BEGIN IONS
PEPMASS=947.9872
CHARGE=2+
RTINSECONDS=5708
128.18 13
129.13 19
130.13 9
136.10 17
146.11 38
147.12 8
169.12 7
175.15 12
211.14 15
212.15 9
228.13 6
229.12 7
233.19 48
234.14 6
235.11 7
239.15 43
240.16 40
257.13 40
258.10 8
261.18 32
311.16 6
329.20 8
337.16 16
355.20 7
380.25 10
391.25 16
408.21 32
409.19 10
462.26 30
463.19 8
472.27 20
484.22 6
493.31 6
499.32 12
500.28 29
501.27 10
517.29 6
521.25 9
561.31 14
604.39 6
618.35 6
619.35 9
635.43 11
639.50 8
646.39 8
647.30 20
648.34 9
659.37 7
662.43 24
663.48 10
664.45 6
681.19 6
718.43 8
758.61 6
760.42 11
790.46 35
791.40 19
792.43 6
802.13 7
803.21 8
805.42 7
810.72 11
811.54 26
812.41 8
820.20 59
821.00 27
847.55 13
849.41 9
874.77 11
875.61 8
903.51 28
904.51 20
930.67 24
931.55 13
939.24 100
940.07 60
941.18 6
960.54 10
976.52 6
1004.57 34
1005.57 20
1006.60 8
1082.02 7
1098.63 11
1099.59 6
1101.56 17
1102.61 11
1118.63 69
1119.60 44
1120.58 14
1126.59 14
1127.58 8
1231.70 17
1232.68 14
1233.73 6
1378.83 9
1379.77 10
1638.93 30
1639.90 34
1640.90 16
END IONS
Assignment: QQPYFLNTLQTVASER
Match probability: 99%
Runners-up: -
Modifications: none | Precursor error: +0.7 ppm | Explained intensity: 53% | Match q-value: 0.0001 | Neutral mass: 1893.960 Da | Residues the ladder does not order: P3-Y4, S14-E15
Assigned peaks: 175.15 y1, 391.25 y3, 462.26 y4, 561.31 y5, 662.43 y6, 790.46 y7, 903.51 y8, 1004.57 y9, 1118.63 y10, 1231.70 y11, 1378.83 y12, 1638.93 y14, 820.20 y14++, 257.13 b2, 517.29 b4, 1101.56 y10-NH3, 239.15 b2-H2O, 337.16 b3-NH3, 499.32 b4-H2O, 500.28 b4-NH3, 646.39 b5-H2O, 647.30 b5-NH3, 760.42 b6-NH3, 229.12 a2, 939.24 precursor-H2O++, 136.10 imm Y, 463.19 y4 M+1, 501.27 b4-NH3 M+1, 648.34 b5-NH3 M+1, 663.48 y6 M+1, 791.40 y7 M+1, 904.51 y8 M+1, 1005.57 y9 M+1, 1102.61 y10-NH3 M+1, 1119.60 y10 M+1, 1232.68 y11 M+1, 1379.77 y12 M+1, 1639.90 y14 M+1

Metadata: Protease for the digest: trypsin. Fragmentation was carried out by HCD, with Orbitrap Fusion as the instrument. Fragment m/z values are accurate only to about 0.5.